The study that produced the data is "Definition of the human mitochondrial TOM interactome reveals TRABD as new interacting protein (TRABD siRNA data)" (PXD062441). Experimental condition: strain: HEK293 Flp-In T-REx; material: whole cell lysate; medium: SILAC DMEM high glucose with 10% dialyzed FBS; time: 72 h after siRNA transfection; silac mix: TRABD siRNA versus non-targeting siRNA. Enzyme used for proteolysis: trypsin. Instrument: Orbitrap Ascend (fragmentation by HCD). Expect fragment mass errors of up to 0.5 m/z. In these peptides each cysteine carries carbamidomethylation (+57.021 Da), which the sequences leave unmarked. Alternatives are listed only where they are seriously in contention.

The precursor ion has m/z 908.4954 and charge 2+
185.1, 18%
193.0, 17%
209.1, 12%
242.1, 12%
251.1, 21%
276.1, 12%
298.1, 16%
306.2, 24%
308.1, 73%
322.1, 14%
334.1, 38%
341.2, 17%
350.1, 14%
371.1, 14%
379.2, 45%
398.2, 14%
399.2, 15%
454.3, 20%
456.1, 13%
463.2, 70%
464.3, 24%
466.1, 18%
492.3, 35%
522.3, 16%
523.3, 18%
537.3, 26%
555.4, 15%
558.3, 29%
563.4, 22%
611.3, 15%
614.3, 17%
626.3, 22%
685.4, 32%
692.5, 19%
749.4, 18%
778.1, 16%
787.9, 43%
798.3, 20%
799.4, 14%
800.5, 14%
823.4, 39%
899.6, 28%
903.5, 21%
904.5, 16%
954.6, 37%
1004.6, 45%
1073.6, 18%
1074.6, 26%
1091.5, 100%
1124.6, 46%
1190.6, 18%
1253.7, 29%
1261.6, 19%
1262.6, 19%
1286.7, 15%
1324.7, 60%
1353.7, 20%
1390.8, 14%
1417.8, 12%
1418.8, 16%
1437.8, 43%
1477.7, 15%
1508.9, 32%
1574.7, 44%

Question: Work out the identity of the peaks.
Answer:
  341.2 y3 +GEK[Label:13C(6)15N(2)]
  454.3 y4 +I
  614.3 y5 +C
  685.4 y6 +A
  954.6 y9 +GVI
  1124.6 y11 +GL
  1253.7 y12 +E
  1324.7 y13 +A
  1437.8 y14 +L
  1508.9 y15 +A
  823.4 y16++ +H
  308.1 b3 +VAH
  379.2 b4 +A
  492.3 b5 +L
  563.4 b6 +A
  692.5 b7 +E
  749.4 b8 +G
  899.6 p-H2O++

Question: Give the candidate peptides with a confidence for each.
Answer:
* VAHALAEGLGVIACIGEK[Label:13C(6)15N(2)] (confident, 99%)

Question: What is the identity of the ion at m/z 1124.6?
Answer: The ion at m/z 1124.6 is y11, corresponding to the last 11 residues (GLGVIACIGEK), charge 1+.

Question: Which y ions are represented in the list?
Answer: y3, y4, y5, y6, y9, y11, y12, y13, y14, y15 and y16.